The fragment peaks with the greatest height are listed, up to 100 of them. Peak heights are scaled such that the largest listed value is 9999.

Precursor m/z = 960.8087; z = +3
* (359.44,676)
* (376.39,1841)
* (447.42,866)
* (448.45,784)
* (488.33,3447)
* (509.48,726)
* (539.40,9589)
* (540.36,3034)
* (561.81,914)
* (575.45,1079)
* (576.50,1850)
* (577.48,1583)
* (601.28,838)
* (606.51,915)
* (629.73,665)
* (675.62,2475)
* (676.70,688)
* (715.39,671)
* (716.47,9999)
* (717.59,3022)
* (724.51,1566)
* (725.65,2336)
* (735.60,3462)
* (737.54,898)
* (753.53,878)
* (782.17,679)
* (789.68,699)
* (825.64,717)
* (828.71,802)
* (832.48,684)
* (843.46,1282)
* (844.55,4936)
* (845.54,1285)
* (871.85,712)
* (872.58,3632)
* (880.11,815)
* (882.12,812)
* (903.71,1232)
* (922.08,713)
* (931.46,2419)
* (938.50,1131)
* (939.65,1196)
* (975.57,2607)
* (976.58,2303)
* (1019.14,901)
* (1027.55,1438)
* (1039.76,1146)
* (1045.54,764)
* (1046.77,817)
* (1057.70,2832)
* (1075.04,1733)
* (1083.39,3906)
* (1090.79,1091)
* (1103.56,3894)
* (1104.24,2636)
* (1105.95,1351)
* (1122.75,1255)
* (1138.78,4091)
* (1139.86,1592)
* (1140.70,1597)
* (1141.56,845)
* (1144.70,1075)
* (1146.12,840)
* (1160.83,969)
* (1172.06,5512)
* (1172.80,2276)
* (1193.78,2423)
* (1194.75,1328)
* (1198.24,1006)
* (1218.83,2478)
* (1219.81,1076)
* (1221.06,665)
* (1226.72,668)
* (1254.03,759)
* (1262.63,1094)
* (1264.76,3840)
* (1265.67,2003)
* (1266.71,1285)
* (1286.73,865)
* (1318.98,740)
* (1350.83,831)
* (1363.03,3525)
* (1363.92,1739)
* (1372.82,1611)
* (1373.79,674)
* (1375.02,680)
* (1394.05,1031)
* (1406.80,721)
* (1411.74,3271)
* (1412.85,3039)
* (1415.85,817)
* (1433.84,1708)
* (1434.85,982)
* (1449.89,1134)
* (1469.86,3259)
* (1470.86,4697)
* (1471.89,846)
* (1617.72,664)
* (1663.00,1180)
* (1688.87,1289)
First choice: unassigned
Measured neutral mass: 2879.404 Da

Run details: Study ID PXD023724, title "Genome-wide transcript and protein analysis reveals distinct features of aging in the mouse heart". The analysed material came from Mus musculus. Whole hearts lysed in SDS buffer, reduced/alkylated, methanol/chloroform precipitated, Lys-C/trypsin digested, TMT 10-plex labelled, basic reversed-phase fractionated into 24 fractions, LC-MS/MS on Orbitrap Fusion. Recorded for this sample: strain: Diversity Outbred; material: heart; mixed in run: 10 mice of ages 6, 12 and 18 months, both sexes. The digesting enzyme was trypsin. For these measurements the instrument was Orbitrap Fusion and fragmentation was done by CID. Expect fragment mass errors of up to 0.5 m/z.